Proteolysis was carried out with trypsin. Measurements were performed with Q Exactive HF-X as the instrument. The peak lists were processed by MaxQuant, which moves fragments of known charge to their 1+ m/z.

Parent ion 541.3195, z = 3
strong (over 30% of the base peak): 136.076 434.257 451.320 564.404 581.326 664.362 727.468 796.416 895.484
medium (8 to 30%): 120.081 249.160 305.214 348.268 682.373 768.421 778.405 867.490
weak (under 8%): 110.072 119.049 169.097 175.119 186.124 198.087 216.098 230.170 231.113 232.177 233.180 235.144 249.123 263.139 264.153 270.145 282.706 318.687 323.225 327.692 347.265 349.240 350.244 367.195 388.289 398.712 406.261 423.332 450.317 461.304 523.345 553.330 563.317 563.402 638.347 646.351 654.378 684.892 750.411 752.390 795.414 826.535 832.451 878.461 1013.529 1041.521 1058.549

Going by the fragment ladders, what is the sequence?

Precursor neutral mass is 1620.937 Da (m/z 541.3195, charge state 3+).

y series, read from the C-terminus, starting from water plus a proton (19.018):
y1 451.320: +432.302 = K(+304.21)
y2 564.404: +113.084 = L/I
y3 727.468: +163.064 = Y
y4 826.535: +99.067 = V
Intact peptide (MH+) less the final y ion: 795.41 = unidentified residues

b-ion series, N-terminus onward, starting at 1.007 (a proton):
b1 434.257: +433.250 = E with the terminal +304.21
b2 581.326: +147.069 = F
b3 682.373: +101.047 = T
b4 796.416: +114.043 = N
b5 895.484: +99.068 = V
b6 1058.549: +163.065 = Y
Gap between the last b ion and the whole peptide (MH+, less water): 545.38 = possibly K(+304.21) + L/I (order not shown)

The peptide comes out as [TMTpro]-EFTNVYIK[TMTpro], calculated mass 1620.937 Da. Telling L from I takes more than these masses.

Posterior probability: 99%
Peak identities: 120.08 F immonium; 136.08 Y immonium; 198.09 internal TN-H2O; 216.10 internal TN; 231.11 internal FT-H2O; 235.14 internal VY-CO; 249.12 internal FT; 263.14 internal VY; 282.71 y2++; 305.21 tag ion; 406.26 a1; 434.26 b1; 451.32 y1; 553.33 a2; 563.32 b2-H2O; 564.40 y2; 581.33 b2; 654.38 a3; 664.36 b3-H2O; 682.37 b3; 727.47 y3; 768.42 a4; 778.41 b4-H2O; 796.42 b4; 826.54 y4; 867.49 a5; 878.46 b5-NH3; 895.48 b5; 1041.52 b6-NH3; 1058.55 b6